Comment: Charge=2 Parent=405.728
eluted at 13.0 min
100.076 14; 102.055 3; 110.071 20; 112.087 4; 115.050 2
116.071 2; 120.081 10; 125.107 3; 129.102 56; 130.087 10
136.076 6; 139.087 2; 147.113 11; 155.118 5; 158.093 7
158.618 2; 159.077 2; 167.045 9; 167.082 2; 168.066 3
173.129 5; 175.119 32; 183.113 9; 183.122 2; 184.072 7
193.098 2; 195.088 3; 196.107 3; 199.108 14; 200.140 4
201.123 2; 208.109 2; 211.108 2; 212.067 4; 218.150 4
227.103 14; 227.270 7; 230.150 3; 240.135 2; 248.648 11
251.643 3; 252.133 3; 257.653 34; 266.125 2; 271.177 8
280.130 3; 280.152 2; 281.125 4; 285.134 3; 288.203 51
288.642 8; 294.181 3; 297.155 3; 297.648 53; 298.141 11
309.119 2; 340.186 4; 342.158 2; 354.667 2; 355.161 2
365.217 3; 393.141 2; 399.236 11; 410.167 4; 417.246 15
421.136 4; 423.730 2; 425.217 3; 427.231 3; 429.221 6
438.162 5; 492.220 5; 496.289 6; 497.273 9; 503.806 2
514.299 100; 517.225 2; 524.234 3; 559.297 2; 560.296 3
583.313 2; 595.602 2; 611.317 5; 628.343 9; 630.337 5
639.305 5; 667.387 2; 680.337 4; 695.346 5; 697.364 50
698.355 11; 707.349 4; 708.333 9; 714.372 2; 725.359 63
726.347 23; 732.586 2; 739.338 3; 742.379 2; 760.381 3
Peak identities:
| m/z | ion |
|---|---|
| 175.12 | y1+ |
| 288.20 | y2+ |
| 417.25 | y3+ |
| 514.30 | y4+ |
| 257.65 | y4++ |
| 628.34 | y5+ |
| 697.36 | y6+ |
| 183.11 | b2+ |
| 297.16 | b3+ |
| 158.09 | y1-NH3+ |
| 271.18 | y2-NH3+ |
| 399.24 | y3-H2O+ |
| 496.29 | y4-H2O+ |
| 497.27 | y4-NH3+ |
| 248.65 | y4-H2O++ |
| 611.32 | y5-NH3+ |
| 680.34 | y6-NH3+ |
| 280.13 | b3-NH3+ |
| 155.12 | a2+ |
| 184.07 | int(S(-h2o)N) |
| 199.11 | int(PE-CO) |
| 227.10 | int(PE) |
| 281.13 | int(S(-h2o)NP) |
| 340.19 | int(PEL) |
| 410.17 | int(S(-h2o)NPE) |
| 102.06 | imm E |
| 112.09 | imm R-NH3 |
Suggested sequence: LS(-h2o)NPELR (prob. 0.90)
PTMs: dehydration on S2; Share of listed intensity explained: 47%; Cleavages seen: 6 of 6; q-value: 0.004; Order taken from the database: none

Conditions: Protease: trypsin. Fragmentation type: HCD.